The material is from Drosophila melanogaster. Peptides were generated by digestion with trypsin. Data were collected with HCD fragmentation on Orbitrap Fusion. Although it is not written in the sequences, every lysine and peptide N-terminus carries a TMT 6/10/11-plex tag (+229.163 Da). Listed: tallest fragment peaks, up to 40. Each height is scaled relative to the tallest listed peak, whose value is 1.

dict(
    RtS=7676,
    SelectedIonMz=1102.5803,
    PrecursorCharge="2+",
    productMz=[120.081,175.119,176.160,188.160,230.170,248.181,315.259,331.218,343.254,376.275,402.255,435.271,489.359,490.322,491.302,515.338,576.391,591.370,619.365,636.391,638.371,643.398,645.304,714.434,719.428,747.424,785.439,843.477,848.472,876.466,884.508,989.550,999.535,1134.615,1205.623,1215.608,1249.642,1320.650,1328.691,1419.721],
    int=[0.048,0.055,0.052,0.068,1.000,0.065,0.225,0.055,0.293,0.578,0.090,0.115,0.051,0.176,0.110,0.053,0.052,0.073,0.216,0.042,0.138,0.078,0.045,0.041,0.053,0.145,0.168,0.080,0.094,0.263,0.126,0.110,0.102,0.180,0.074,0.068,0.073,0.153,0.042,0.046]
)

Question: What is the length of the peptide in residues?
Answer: Peptide length = 14 residues.

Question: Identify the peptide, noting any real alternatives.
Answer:
- IFEQELTDDVFFDK (prob. 0.99)

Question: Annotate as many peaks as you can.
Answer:
m/z 120.081: immonium F
m/z 230.170: tag ion
m/z 315.259: a(1)
m/z 343.254: b(1)
m/z 376.275: y(1)
m/z 490.322: b(2)
m/z 491.302: y(2)
m/z 591.370: a(3)
m/z 619.365: b(3)
m/z 638.371: y(3)
m/z 719.428: a(4)
m/z 747.424: b(4)
m/z 785.439: y(4)
m/z 848.472: a(5)
m/z 876.466: b(5)
m/z 884.508: y(5)
m/z 989.550: b(6)
m/z 999.535: y(6)
m/z 1205.623: b(8)
m/z 1215.608: y(8)
m/z 1320.650: b(9)
m/z 1328.691: y(9)
m/z 1419.721: b(10)
Another precursor seems to contribute: TAIQAEIDSAAELIDFIR [z=2] - y(1) 175.119, b(2) 402.255, y(3) 435.271, b(3) 515.338, b(4) 643.398, b(5) 714.434, b(6) 843.477, y(10) 1134.615, y(11) 1249.642